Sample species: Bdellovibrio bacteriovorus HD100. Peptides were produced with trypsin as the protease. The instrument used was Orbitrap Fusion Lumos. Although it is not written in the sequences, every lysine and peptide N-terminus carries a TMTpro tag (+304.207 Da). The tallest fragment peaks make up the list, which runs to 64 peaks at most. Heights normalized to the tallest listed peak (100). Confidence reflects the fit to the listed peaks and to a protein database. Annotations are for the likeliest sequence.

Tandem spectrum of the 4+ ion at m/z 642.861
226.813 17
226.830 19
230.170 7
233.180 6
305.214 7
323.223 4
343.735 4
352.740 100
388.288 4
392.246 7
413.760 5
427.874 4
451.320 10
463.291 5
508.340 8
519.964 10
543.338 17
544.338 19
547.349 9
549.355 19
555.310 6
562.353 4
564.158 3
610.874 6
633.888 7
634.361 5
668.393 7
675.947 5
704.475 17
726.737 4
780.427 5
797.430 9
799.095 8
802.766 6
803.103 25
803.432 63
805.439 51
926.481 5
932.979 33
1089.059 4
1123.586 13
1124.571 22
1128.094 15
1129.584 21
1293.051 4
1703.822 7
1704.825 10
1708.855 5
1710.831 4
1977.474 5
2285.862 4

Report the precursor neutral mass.
2567.415 Da [(m/z − 1.00728) × 4].

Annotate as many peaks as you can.
305.214 [cleaved tag], 352.740 [y3++], 392.246 [b1], 555.310 [b2], 668.393 [b3], 704.475 [y3], 797.430 [b4], 805.439 [int(EENK)], 926.481 [b5], 932.979 [b10++]

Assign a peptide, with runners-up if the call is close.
{"SYLEENKNYDPKR": "99%"}

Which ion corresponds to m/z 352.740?
What appears at m/z 352.740 is y3++, namely the last 3 residues (PKR), charge 2+.

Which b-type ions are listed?
b1, b2, b3, b4, b5 and b10.

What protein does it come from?
Hydroxymethylbilane synthase (hemC, Q6MHU0), residues 474 to 486.